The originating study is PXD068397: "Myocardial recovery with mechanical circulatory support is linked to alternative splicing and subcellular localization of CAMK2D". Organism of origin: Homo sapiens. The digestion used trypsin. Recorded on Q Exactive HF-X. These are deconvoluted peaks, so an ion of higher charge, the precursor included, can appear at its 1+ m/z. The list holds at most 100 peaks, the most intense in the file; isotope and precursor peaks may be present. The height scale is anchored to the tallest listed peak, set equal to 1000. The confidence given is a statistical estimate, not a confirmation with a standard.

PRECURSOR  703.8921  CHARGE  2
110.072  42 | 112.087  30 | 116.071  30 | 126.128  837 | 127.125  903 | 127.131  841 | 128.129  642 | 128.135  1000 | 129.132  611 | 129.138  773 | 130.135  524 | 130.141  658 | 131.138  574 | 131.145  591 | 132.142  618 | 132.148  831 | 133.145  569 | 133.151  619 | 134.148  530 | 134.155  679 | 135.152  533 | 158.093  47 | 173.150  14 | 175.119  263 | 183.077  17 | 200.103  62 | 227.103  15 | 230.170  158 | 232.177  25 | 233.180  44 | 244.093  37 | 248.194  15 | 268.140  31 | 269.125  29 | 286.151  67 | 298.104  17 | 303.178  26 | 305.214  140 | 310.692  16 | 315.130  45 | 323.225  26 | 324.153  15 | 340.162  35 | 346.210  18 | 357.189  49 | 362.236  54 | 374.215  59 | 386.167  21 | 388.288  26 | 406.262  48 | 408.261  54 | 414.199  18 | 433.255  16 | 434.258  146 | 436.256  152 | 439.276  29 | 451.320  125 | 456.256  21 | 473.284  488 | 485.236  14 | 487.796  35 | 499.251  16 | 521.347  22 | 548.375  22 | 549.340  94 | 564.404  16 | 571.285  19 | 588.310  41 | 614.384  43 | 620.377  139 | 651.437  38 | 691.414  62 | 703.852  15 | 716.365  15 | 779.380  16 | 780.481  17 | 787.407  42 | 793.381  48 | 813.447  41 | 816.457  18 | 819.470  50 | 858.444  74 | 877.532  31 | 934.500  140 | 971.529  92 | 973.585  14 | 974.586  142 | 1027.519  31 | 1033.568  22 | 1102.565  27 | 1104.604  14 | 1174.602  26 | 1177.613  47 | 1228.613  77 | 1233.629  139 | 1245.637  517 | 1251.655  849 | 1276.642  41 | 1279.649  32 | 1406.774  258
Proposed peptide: (+304.21)-MLAAQDVAQR [confident]
Elemental formula: C53[13C]7H104N16[15N]2O18S
Calculated mass: 1405.7672 Da
Mass error: +1.7 ppm
Matched intensity: 81%
Backbone bonds with an ion: 9 of 9
Specificity: one end was not made by the enzyme
Residues whose order the peaks leave open: none
Ion assignments:
175.119 → y1
303.178 → y2
374.215 → y3
473.284 → y4
588.310 → y5
716.365 → y6
787.407 → y7
858.444 → y8
971.529 → y9
436.256 → b1
549.340 → b2
620.377 → b3
691.414 → b4
819.470 → b5
934.500 → b6
1033.568 → b7
1104.604 → b8
158.093 → y1-17
286.151 → y2-17
357.189 → y3-17
456.256 → y4-17
571.285 → y5-17
408.261 → a1
521.347 → a2
1406.774 → precursor
315.130 → int AQD
386.167 → int AAQD
414.199 → int AQDV
112.087 → immonium R-17
305.214 → intact tag
126.128 → tag reporter
127.125 → tag reporter
127.131 → tag reporter
128.129 → tag reporter
128.135 → tag reporter
129.132 → tag reporter
129.138 → tag reporter
130.135 → tag reporter
130.141 → tag reporter
131.138 → tag reporter
131.145 → tag reporter
132.142 → tag reporter
132.148 → tag reporter
133.145 → tag reporter
133.151 → tag reporter
134.148 → tag reporter
134.155 → tag reporter
135.152 → tag reporter